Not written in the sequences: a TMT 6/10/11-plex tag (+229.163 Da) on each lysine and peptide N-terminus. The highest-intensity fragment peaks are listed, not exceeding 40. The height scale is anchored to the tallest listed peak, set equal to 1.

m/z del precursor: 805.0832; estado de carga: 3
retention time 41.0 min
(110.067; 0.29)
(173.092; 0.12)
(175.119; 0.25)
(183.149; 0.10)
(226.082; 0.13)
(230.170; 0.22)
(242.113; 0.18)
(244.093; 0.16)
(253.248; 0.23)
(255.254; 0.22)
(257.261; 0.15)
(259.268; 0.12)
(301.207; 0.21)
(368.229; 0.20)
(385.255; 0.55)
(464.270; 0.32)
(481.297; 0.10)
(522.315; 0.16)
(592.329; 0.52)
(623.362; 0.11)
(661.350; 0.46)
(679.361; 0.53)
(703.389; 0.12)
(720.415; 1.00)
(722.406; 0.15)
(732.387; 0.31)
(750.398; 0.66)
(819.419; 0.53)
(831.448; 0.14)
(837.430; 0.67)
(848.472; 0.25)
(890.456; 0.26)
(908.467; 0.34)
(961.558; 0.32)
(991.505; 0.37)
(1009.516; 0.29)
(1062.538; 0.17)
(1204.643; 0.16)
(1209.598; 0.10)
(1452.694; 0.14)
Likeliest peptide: AYQSASATAENELQPTHPIR
Chance of being right: 0.99
Monoisotopic mass: 2412.2236 Da; Precursor error: +1.7 ppm; Bond coverage: 16 of 19; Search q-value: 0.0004; From protein: 14-3-3 protein 9 (KIW84_056672, A0A9D4X3V0); Taxon: Pisum sativum; Neutral mass: 2412.228 Da; Order not fixed by the main ion series: A9-E10, N11-E12, P18-I19
Explained peaks: int(AT) (173.092) | y(1)+ (175.119) | int(EN-H2O) (226.082) | intact tag (230.170) | int(EN) (244.093) | b(1)+ (301.207) | y(3)-NH3+ (368.229) | y(3)+ (385.255) | b(2)+ (464.270) | y(4)+ (522.315) | b(3)+ (592.329) | y(5)+ (623.362) | b(4)-H2O+ (661.350) | b(4)+ (679.361) | y(6)-NH3+ (703.389) | y(6)+ (720.415) | a(5)+ (722.406) | b(5)-H2O+ (732.387) | b(5)+ (750.398) | b(6)-H2O+ (819.419) | y(7)-NH3+ (831.448) | b(6)+ (837.430) | y(7)+ (848.472) | b(7)-H2O+ (890.456) | b(7)+ (908.467) | y(8)+ (961.558) | b(8)-H2O+ (991.505) | b(8)+ (1009.516) | b(9)-H2O+ (1062.538) | y(10)+ (1204.643) | b(10)+ (1209.598)

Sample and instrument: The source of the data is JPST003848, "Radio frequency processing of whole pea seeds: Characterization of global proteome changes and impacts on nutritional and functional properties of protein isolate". The specimen is from Lathyrus oleraceus subsp. oleraceus. Experimental condition: material: seed protein isolate. The proteins underwent trypsin digestion. Recorded on Q Exactive.